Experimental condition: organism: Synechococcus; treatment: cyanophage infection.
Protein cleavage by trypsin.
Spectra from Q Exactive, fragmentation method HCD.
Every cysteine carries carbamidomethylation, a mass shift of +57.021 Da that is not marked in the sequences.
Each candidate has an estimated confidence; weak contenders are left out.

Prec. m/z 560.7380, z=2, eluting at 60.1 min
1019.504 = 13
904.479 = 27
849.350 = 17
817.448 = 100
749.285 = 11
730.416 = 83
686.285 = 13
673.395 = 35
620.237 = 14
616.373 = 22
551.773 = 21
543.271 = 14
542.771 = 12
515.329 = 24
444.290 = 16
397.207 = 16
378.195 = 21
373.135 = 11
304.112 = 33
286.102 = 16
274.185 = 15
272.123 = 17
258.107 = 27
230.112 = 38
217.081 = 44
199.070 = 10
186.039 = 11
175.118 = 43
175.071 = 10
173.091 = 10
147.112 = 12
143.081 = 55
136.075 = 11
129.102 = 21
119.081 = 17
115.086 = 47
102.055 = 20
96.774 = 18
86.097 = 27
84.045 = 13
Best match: AAEYM[+15.9949]THAPN
Confidence: 65%
Also possible: none
Peaks accounted for: y(2) 230.112, y(6) 686.285, y(7) 849.350, b(2) 143.081, b(3) 272.123, a(2) 115.086, imm E-H2O 84.045, imm E 102.055, imm Y 136.075